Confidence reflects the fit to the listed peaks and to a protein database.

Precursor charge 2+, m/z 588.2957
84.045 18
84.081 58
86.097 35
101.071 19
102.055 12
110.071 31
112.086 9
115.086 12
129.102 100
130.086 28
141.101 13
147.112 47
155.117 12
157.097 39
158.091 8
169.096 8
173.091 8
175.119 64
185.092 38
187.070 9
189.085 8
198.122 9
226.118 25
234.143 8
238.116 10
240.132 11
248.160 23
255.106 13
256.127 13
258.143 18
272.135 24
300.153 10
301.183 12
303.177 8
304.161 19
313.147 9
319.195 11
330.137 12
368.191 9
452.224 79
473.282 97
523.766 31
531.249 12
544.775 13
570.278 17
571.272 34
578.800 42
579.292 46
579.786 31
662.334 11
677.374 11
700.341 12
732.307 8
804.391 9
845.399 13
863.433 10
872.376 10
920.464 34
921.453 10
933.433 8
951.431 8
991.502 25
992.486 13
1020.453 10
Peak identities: 147.11 -> y1 +K | 248.16 -> y2 +T | 319.20 -> y3 +A | 677.37 -> y7 | 863.43 -> y9 +GE | 920.46 -> y10 +G | 991.50 -> y11 +A | 544.78 -> y12++ +P | 185.09 -> b2 +SP | 256.13 -> b3 +A | 313.15 -> b4 +G | 129.10 -> y1-H2O | 130.09 -> y1-NH3 | 301.18 -> y3-H2O | 452.22 -> y10-NH3++ | 238.12 -> b3-H2O | 157.10 -> a2 | 579.29 -> prec-H2O++ | 579.79 -> prec-NH3++ | 226.12 -> internal PAG | 84.05 -> immonium E-H2O | 84.08 -> immonium K-NH3 | 102.06 -> immonium E
ID: SPAGGESATVATK
Reliability: 0.90
Modifications: none
Molecular formula: C48H82N14O20
Calculated mass: 1174.5830 Da
Explained intensity: 49%
Cleavages seen: 8 of 12
From protein: N-alpha-acetyltransferase 30 (NAA30, F6UYE1)
Protein positions: 56-68
Neutral mass: 1174.577 Da

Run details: The study's record names Macaca mulatta and Rattus norvegicus. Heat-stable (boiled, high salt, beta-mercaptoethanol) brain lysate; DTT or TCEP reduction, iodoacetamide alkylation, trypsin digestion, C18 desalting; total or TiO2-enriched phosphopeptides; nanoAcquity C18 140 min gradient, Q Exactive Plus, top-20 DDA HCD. Experimental condition: material: dorsolateral prefrontal cortex; time: 25.3 years of age; age group: aged; extract: heat-stable fraction, total lysate (unenriched). The proteins had been digested by trypsin.